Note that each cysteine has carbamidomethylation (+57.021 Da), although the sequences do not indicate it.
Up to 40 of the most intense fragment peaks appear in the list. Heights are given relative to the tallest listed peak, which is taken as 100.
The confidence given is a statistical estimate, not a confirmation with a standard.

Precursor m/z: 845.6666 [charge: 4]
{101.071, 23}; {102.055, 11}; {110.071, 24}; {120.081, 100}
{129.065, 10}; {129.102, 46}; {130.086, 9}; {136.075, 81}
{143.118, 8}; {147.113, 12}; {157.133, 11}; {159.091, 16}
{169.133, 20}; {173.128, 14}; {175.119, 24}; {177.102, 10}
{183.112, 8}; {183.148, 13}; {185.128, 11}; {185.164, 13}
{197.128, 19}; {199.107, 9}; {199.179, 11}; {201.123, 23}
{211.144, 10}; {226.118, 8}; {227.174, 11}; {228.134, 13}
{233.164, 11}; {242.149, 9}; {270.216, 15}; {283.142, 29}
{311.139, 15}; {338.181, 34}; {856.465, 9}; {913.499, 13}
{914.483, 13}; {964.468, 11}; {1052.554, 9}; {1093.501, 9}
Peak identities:
imm(Q): 101.07
imm(E): 102.06
imm(H): 110.07
imm(F): 120.08
imm(Y): 136.08
y1: 175.12
int(VQ): 228.13
int(QI): 242.15
a2: 283.14
b2: 311.14
y2: 338.18
y7: 964.47
y8: 1093.50
Peptide matches:
#1 FYIGPGQIQ(+0.98)VGVVQYGEDVVHEFHLNDYR - 15%
#2 FYIGPGQIQVGVVQYGEDVVHEFHLNDYR with an M+1 precursor - 15%
#3 FYIGPGQ(+0.98)IQVGVVQYGEDVVHEFHLNDYR - 15%
#4 FYIGPGQIQVGVVQ(+0.98)YGEDVVHEFHLNDYR - 10%
#5 anything else - 45%
Measured neutral mass: 3378.637 Da

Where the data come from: Organism: Homo sapiens. Protease: trypsin. MS2 fragmentation method: HCD.